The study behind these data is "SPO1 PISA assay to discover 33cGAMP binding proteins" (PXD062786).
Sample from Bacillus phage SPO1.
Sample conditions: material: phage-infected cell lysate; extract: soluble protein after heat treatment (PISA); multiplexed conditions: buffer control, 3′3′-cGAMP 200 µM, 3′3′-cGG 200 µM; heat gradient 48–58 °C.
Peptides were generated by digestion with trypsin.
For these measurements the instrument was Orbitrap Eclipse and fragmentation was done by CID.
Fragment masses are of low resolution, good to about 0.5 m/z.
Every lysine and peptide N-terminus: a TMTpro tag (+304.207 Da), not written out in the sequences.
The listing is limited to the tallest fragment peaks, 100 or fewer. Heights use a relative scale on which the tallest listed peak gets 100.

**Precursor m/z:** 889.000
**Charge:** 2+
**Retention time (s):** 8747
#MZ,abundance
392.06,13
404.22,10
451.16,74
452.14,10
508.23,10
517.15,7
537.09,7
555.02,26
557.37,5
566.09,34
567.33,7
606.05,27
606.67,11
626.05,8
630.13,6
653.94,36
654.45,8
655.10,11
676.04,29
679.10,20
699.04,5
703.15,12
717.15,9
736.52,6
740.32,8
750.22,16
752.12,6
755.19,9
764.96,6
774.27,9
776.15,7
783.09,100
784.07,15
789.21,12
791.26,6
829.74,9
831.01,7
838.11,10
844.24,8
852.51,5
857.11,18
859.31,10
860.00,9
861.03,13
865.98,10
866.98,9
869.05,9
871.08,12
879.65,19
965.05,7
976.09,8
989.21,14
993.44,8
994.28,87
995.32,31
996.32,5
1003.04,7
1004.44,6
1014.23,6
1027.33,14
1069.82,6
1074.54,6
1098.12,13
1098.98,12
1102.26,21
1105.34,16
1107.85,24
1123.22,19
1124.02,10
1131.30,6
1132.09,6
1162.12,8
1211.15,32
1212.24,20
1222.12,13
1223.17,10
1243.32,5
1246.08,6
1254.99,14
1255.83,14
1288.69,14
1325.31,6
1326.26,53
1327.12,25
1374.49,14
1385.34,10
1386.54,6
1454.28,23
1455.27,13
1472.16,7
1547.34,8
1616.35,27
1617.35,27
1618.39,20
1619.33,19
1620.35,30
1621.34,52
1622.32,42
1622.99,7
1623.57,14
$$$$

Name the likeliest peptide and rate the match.
SYVEPFALDK
Est. probability: 0.99

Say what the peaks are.
783.09 is b4+, 994.28 is y6+, 451.16 is y1+, 1326.26 is b9+, 653.94 is b3+, 566.09 is y2+, 995.32 is y6+ isotope, 555.02 is b2+, 1327.12 is b9+ isotope, 679.10 is y3+, 1123.22 is y7+, 879.65 is p-H2O++, 1105.34 is y7-H2O+, 750.22 is y4+, 784.07 is b4+ isotope, 1027.33 is b6+, 392.06 is b1+, 1098.12 is b7+, 1385.34 is y9+, 452.14 is y1+ isotope, 755.19 is a4+, 626.05 is a3+, 537.09 is b2-H2O+, 1386.54 is y9+ isotope, 764.96 is b4-H2O+

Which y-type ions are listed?
y1, y2, y3, y4, y6, y7 and y9.

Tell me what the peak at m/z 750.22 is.
That peak, m/z 750.22, is y4+: the last 4 residues (ALDK), charge 1+.

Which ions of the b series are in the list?
b1, b2, b3, b4, b6, b7 and b9.

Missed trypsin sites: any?
Zero missed sites.